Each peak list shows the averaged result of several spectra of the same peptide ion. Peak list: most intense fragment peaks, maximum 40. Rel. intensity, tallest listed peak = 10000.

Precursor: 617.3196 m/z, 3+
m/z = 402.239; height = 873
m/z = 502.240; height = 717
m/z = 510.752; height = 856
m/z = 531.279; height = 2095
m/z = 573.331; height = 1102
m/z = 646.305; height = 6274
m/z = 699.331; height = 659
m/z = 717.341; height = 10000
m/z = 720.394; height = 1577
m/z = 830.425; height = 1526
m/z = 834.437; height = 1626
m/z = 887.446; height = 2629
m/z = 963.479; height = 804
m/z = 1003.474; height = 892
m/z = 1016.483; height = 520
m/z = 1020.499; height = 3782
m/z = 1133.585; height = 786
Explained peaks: 402.239 [y3], 531.279 [y4], 646.305 [y5], 717.341 [y6], 830.425 [y7], 887.446 [y8], 1016.483 [y9], 573.331 [b5], 720.394 [b6], 834.437 [b7], 963.479 [b8], 1020.499 [b9], 510.752 [b9^2], 1133.585 [b10], 699.331 [y6-H2O], 1003.474 [b9-NH3], 502.240 [b9-NH3^2]
Call: KPLSFFNEGLADELNR (confidence 99%)
PTMs: none

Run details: Sample: Zea mays. Fragmentation: CID.